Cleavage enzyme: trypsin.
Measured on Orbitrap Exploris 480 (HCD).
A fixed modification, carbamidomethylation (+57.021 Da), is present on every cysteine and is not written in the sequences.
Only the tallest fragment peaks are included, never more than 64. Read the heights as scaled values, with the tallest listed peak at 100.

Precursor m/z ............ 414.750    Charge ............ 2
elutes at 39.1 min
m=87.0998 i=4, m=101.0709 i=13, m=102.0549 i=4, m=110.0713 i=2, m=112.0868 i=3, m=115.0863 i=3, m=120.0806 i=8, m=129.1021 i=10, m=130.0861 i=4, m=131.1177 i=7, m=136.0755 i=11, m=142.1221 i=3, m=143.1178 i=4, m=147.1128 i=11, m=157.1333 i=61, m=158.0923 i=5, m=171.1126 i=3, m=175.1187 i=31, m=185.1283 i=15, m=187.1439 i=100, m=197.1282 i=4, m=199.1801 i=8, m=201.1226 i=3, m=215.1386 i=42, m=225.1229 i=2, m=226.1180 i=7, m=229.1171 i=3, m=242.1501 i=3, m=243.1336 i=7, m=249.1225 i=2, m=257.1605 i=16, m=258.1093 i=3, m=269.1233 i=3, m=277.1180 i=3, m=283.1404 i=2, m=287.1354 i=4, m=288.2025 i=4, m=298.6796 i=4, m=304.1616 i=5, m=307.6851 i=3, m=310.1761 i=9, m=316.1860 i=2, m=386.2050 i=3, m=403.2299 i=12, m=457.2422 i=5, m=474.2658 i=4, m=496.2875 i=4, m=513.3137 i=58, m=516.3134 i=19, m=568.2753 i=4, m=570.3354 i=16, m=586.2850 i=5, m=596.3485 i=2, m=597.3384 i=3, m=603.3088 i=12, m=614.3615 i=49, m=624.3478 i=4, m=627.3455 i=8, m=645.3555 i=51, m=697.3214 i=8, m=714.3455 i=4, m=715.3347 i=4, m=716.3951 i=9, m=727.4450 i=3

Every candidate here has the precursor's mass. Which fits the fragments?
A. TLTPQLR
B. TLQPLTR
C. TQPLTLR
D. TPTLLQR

Pick A, TLTPQLR.

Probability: 98%
Labelled peaks: Q immonium (101.07); R-NH3 immonium (112.09); y1-NH3 (158.09); y1 (175.12); a2 (187.14); b2-H2O (197.13); b2 (215.14); internal-PQ (226.12); internal-QL (242.15); y4^2 (257.16); y2 (288.20); y5-H2O^2 (298.68); y5^2 (307.69); b3 (316.19); y4-NH3 (496.29); y4 (513.31); y5-H2O (596.35); y5-NH3 (597.34); y5 (614.36); y6 (727.45)